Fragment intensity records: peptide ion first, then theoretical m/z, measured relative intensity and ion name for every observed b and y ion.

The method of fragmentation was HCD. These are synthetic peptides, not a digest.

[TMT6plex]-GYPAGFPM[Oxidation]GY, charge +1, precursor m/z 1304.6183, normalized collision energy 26
<pre>
287.192(2) [b1]
450.255(18) [b2]
483.191(15) [y4]
547.308(2) [b3]
618.345(16) [b4]
630.259(2) [y5]
675.366(18) [b5]
822.435(100) [b6]
855.371(26) [y8]
919.488(2) [b7]
1018.434(5) [y9]
1066.523(6) [b8]
1123.544(4) [b9]
</pre>

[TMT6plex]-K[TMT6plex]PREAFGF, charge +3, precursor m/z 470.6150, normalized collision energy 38
<pre>
166.086(100) [y1]
223.108(61) [y2]
294.218(34) [b1^2]
370.176(6) [y3]
485.316(13) [b4^2]
520.834(19) [b5^2]
587.428(9) [b1]
594.369(24) [b6^2]
622.879(33) [b7^2]
823.410(43) [y7]
</pre>

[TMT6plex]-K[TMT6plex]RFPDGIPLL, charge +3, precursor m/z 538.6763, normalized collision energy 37
<pre>
132.102(11) [y1]
245.186(7) [y2]
342.239(12) [y3]
372.268(2) [b2^2]
445.802(1) [b3^2]
551.842(34) [b5^2]
580.353(68) [b6^2]
636.895(100) [b7^2]
685.421(11) [b8^2]
741.964(10) [b9^2]
</pre>